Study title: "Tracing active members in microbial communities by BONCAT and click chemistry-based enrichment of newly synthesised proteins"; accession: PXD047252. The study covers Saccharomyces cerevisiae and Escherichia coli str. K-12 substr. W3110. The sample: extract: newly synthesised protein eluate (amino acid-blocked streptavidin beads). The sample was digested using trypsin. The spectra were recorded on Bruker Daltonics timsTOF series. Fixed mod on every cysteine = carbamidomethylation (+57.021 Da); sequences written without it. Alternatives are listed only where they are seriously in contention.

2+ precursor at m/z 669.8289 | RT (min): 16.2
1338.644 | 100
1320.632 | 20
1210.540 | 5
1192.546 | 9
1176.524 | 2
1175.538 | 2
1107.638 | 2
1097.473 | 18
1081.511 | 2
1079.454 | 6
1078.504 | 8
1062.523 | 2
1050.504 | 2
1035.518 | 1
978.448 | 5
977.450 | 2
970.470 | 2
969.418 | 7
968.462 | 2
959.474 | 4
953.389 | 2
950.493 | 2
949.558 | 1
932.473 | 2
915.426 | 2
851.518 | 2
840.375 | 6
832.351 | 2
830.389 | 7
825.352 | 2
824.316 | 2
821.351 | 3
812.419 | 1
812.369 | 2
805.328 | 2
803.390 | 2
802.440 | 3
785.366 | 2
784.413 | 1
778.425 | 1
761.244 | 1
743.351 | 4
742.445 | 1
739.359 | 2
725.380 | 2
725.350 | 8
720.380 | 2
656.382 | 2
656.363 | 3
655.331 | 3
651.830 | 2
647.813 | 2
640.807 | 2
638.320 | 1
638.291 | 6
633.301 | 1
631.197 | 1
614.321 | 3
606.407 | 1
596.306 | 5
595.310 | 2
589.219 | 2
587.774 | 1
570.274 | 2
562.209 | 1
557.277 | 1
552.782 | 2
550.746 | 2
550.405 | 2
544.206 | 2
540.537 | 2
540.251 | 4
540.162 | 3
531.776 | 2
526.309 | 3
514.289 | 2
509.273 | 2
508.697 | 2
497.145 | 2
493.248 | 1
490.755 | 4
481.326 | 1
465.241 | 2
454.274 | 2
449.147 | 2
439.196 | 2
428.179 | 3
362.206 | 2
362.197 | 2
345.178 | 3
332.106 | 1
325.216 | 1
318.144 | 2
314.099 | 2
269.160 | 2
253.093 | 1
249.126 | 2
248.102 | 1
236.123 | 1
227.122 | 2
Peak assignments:
| m/z | ion |
|---|---|
| 362.206 | y3 +TNK |
| 509.273 | y4 +F |
| 596.306 | y5 +S |
| 725.350 | y6 +E |
| 840.375 | y7 +D |
| 969.418 | y8 +E |
| 1097.473 | y9 +Q |
| 1210.540 | y10 +L |
| 614.321 | b5 |
| 743.351 | b6 +E |
| 830.389 | b7 +S |
| 977.450 | b8 +F |
| 1078.504 | b9 +T |
| 1192.546 | b10 +N |
| 345.178 | y3-NH3 |
| 1079.454 | y9-H2O |
| 812.369 | b7-H2O |
| 1175.538 | b10-NH3 |
| 587.774 | b10-H2O 2+ |
| 1050.504 | a9 |
| 314.099 | int DES-H2O |
| 332.106 | int DES |
Best hit: KLQEDESFTNK
Certainty: firm
Close rivals: none close
Modified residues: none
Elemental formula: C57H91N15O22
Monoisotopic mass: 1337.6463 Da
Precursor error: -2.3 ppm
Cleavages seen: 10 of 10
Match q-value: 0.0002
Species: Escherichia coli
Termini: one end was not made by the enzyme
Residues whose order the peaks leave open: none